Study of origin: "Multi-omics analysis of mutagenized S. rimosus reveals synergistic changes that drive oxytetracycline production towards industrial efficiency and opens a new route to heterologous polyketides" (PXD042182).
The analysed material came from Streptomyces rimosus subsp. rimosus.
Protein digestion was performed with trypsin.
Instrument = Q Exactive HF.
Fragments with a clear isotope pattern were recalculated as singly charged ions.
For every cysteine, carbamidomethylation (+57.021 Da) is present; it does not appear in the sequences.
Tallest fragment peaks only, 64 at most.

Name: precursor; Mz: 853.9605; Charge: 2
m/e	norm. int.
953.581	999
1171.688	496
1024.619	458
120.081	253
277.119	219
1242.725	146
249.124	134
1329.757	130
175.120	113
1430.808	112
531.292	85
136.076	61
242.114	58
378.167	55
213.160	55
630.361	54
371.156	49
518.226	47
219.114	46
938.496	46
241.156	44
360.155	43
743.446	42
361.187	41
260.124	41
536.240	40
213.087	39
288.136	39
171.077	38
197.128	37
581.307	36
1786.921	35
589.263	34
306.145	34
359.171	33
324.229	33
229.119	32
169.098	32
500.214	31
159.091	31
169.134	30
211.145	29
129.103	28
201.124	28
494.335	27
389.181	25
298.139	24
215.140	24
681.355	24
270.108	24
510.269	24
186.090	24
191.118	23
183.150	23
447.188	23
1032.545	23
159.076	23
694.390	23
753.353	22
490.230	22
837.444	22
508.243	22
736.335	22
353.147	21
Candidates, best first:
1. FETSAFAPLLVAVGER (99%)
Modifications: none | Elemental formula: C79H123N19O23 | Bond coverage: 11 of 15 | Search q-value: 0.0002 | Observed mass: 1705.906 Da
Labelled peaks:
ion	m/z
immonium F	120.08
int. SA	159.08
int. AP	169.10
y1	175.12
int. PL-CO	183.15
int. AF-CO	191.12
int. PL	211.15
int. LV	213.16
int. AF	219.11
int. TSA-H2O	242.11
a2	249.12
int. TSA	260.12
b2	277.12
int. SAF-H2O	288.14
int. SAF	306.15
int. PLL	324.23
b3-H2O	360.16
y3	361.19
b3	378.17
b4-H2O	447.19
int. PLLVA	494.34
a5	508.24
b5-H2O	518.23
y5	531.29
b5	536.24
y6	630.36
b7-H2O	736.34
y7	743.45
y9	953.58
y10	1024.62
y11	1171.69
y12	1242.73
y13	1329.76
y14	1430.81